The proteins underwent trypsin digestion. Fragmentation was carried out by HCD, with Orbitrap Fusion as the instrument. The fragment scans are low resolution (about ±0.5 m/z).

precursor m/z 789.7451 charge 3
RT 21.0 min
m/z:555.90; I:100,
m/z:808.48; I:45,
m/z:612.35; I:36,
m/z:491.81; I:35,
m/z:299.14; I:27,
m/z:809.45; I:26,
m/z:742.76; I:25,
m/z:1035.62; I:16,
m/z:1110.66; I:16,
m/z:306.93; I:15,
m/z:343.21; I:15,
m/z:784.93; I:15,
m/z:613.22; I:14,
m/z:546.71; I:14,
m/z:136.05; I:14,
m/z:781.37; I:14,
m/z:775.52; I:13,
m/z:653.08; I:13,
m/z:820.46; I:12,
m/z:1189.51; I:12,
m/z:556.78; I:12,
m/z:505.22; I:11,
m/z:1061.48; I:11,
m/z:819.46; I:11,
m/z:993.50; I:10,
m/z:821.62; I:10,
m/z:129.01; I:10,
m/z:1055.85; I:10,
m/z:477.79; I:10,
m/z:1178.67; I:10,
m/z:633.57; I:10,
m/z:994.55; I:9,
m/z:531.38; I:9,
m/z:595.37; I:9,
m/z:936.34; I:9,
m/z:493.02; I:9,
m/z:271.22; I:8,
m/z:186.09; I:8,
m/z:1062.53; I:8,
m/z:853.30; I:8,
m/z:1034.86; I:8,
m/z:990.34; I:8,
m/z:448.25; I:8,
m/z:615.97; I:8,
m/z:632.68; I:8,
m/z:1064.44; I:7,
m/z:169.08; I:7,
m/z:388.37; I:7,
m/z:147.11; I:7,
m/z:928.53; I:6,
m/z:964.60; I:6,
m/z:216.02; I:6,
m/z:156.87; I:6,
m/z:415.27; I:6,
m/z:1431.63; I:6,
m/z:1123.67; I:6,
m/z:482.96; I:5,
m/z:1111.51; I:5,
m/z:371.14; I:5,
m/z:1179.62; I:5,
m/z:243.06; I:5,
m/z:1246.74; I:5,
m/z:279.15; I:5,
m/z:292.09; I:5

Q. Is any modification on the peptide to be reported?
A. The answer is no.

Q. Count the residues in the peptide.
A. Number of residues: 24.

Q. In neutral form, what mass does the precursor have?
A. The neutral mass is 2366.213 Da, from (m/z − 1.00728) × 3.

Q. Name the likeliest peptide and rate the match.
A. RAAPPPGQSQAQGQGQPVPTAPAR
Posterior probability: 0.99

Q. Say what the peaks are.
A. a1 = 129.01, a3 = 271.22, b3 = 299.14, y6 2+ = 306.93, y3 = 343.21, b8 2+ = 388.37, b11 2+ = 531.38, b12 2+ or y6-NH3 = 595.37, y6 = 612.35, y6 13C = 613.22, b8 = 775.52, y8 = 808.48, y8 13C = 809.45, y10 = 993.50, y21 2+ = 1034.86, b11 or b22 2+ = 1061.48, y12 = 1178.67, y12 13C = 1179.62, b12 = 1189.51, b13 = 1246.74, b15 = 1431.63

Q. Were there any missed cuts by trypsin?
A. 1 in total, after R1.

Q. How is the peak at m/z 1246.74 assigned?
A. The peak at m/z 1246.74 is assigned to b13, which represents the first 13 residues (RAAPPPGQSQAQG), charge 1+.

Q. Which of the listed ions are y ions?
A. y3, y6, y8, y10, y12 and y21.